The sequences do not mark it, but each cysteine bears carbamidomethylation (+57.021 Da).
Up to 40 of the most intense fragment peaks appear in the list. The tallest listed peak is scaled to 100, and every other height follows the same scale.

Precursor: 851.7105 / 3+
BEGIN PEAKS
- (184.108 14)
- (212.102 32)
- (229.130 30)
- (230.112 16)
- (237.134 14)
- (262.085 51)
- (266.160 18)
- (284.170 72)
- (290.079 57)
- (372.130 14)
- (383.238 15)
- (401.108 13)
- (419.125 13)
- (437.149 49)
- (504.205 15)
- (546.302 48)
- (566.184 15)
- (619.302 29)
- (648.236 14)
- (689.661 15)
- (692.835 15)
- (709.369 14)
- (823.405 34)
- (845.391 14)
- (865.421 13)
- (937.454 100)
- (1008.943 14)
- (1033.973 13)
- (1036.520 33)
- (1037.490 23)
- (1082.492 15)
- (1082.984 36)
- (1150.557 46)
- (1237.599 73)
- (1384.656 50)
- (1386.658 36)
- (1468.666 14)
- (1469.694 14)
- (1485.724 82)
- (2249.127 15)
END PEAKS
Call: GATCFECEITFSNVNNYYVHK (very high, 99%)
Modifications: only the fixed ones
Molecular formula: C112H161N29O36S2
Theoretical neutral mass: 2552.1100 Da
Precursor mass error: -0.1 ppm
Protein: Zinc finger protein ZFPM1 (ZFPM1, Q8IX07)
Residues: 576-596
Precursor neutral mass: 2552.110 Da
Residues whose order the peaks leave open: G1-T3, E6-I9, H20-K21
Fragment annotation:
- 284.170: y2
- 383.238: y3
- 546.302: y4
- 709.369: y5
- 823.405: y6
- 937.454: y7
- 1036.520: y8
- 1150.557: y9
- 1237.599: y10
- 619.302: y10 2+
- 1384.656: y11
- 692.835: y11 2+
- 1485.724: y12
- 1008.943: y16 2+
- 1082.492: y17 2+
- 230.112: b3
- 266.160: y2-H2O
- 1468.666: y12-NH3
- 212.102: b3-H2O
- 372.130: b4-H2O
- 648.236: b6-H2O
- 237.134: internal VH
- 262.085: internal TC
- 290.079: internal EC
- 401.108: internal ECE-H2O
- 419.125: internal ECE
- 437.149: internal CFE
- 1082.984: y17 2+ M+1

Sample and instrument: Biological source: Homo sapiens. The sample: strain: K562; treatment: none (nuclear proteome); extract: nuclear extract, FASP digest; method: label-free, SAX fractionation; fraction: SAX pH 5. Peptides were generated by digestion with trypsin. Fragmentation method: HCD.